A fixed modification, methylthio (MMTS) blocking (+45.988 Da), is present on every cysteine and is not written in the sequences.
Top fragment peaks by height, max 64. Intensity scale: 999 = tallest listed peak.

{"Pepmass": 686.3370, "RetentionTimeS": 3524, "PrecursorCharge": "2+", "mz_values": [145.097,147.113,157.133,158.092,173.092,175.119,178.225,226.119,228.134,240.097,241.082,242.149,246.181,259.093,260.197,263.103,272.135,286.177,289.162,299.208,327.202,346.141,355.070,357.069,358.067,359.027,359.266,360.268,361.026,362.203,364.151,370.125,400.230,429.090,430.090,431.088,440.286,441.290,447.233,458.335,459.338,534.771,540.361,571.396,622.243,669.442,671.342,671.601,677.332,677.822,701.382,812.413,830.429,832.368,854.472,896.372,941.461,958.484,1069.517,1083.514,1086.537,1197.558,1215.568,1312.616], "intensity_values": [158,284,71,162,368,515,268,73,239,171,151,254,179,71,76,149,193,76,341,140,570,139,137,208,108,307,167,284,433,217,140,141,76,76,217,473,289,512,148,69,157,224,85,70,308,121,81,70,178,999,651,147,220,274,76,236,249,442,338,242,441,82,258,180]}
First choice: REYYTQLEGGR
P(correct): 90%
Modifications: none
Precursor mass error: +1.1 ppm
Backbone bonds with an ion: 4 of 10
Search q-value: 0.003
From protein: Protein ELYS (Ahctf1, Q8CJF7)
Residues: 254-264
Organism: Mus musculus
Order not shown by the fragments: Y3-E8
Peak labels:
158.092 y1-NH3
175.119 y1
272.135 y3-NH3
289.162 y3
677.332 parent-H2O²⁺
677.822 parent-NH3²⁺
1083.514 b8
1086.537 y9
1197.558 b10
1215.568 y10

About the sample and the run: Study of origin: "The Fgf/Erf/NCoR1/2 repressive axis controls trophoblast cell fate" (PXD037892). This sample is of Mus musculus origin. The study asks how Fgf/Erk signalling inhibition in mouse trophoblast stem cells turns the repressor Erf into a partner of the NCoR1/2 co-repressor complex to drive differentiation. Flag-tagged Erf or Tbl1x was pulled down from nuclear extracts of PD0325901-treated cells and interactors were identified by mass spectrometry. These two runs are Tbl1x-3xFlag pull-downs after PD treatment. Experimental condition: strain: TSGFP trophoblast stem cell line; material: trophoblast stem cells; genotype: Tbl1x-3xFlag overexpression; treatment: PD0325901; dose: 3 µM; extract: anti-FLAG co-immunoprecipitation of nuclear extract, on-bead digest; method: Orbitrap Fusion Lumos. Digestion of the proteins employed trypsin. Acquired with HCD fragmentation.